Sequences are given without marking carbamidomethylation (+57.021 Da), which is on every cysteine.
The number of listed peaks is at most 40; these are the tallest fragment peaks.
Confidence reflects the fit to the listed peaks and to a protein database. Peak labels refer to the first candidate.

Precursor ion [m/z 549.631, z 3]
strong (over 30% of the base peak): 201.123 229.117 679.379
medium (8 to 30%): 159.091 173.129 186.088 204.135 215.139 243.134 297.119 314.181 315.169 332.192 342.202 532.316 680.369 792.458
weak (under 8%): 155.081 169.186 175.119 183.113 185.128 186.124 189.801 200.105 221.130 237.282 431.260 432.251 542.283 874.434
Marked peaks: 204.135 [y2]; 332.192 [y3]; 431.260 [y4]; 532.316 [y5]; 679.379 [y6]; 792.458 [y7]; 229.117 [b2]; 342.202 [b3]; 542.283 [b5]; 186.124 [y2-H2O]; 314.181 [y3-H2O]; 315.169 [y3-NH3]; 201.123 [a2]; 186.088 [internal AN]; 215.139 [internal LE-CO]; 243.134 [internal LE]
Putative peptide: DLLEANAQIFTVQGK (99%)
Monoisotopic mass: 1645.8675 Da
Matched intensity: 71%
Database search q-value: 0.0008
Protein: Malate dehydrogenase (mdh, Q1LKG0)
Residues: 101-115
Taxon: Cupriavidus metallidurans

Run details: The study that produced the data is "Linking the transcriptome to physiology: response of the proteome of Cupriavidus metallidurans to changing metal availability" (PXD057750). The sample material stems from Cupriavidus metallidurans CH34. Sample details: medium: Tris-buffered mineral salt medium with sodium gluconate. Digested with trypsin. Acquisition: HCD on Orbitrap Exploris 480.